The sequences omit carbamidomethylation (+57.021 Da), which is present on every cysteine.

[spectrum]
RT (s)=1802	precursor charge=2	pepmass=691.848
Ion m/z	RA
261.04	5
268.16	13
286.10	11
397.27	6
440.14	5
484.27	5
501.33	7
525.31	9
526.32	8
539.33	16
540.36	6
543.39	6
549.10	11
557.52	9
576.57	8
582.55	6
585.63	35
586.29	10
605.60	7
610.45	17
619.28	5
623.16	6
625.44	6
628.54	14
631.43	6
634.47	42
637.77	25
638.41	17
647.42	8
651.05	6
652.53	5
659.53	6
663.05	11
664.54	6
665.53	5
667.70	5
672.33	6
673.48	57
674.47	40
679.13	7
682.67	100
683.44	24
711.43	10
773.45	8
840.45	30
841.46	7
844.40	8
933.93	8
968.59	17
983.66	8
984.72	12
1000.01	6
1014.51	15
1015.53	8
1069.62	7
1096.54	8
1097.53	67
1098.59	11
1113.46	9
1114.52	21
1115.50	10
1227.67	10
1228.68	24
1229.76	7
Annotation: 286.10 [y2], 543.39 [y4], 672.33 [y5], 773.45 [y6], 844.40 [y7], 1014.51 [y9], 440.14 [b4], 539.33 [b5], 610.45 [b6], 711.43 [b7], 840.45 [b8], 968.59 [b9], 1097.53 [b10], 1228.68 [b11], 268.16 [y2-H2O], 397.27 [y3-H2O], 525.31 [y4-H2O], 1069.62 [a10], 682.67 [prec-H2O^2], 540.36 [b5 13C], 841.46 [b8 13C], 1015.53 [y9 13C], 1098.59 [b10 13C], 1229.76 [b11 13C]
What it could be:
- R[Label:13C(6)15N(4)]AMAVATEQEMK[Label:13C(6)15N(2)] - 99%
Modified residues: a heavy SILAC label on R1 and a heavy SILAC label on K12; Elemental formula: C43[13C]12H97N11[15N]6O19S2; Share of listed intensity explained: 45%; Protein's organism: Staphylococcus aureus

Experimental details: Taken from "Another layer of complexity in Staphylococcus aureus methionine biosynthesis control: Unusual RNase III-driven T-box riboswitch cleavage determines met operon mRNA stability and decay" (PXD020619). The specimen is from Staphylococcus aureus subsp. aureus str. Newman. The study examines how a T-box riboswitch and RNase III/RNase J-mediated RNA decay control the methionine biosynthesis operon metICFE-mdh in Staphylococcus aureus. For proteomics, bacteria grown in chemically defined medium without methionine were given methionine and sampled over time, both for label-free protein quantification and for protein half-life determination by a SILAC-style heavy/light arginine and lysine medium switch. Enzyme: trypsin. Frag. method: CID. Low-resolution MS/MS; allow 0.5 m/z on fragment masses.